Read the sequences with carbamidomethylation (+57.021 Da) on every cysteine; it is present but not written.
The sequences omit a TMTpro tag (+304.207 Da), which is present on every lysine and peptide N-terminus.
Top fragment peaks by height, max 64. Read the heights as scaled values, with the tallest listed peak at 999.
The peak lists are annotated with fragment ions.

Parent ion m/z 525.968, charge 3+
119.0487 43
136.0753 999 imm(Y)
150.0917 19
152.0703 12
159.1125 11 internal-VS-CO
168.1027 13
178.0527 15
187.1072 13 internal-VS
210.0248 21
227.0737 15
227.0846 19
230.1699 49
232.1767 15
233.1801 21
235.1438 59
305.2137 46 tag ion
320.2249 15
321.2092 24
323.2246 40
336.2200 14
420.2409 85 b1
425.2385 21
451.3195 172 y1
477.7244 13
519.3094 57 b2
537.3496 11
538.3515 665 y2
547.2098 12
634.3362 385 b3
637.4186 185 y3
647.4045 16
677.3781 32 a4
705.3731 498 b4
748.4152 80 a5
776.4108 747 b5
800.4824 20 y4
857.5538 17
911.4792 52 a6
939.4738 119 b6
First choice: DVDAAYVSK (0.99)
Elemental formula: C58[13C]14H116N12[15N]4O22; Measured neutral mass: 1574.882 Da; Order not shown by the fragments: none

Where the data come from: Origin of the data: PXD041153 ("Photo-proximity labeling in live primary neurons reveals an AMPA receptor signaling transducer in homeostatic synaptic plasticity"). The specimen is from Rattus norvegicus. The proteins had been digested by trypsin. The instrument used was Orbitrap Exploris 480. Multiply charged fragments may be listed at their singly charged m/z, since the data were charge-deconvoluted.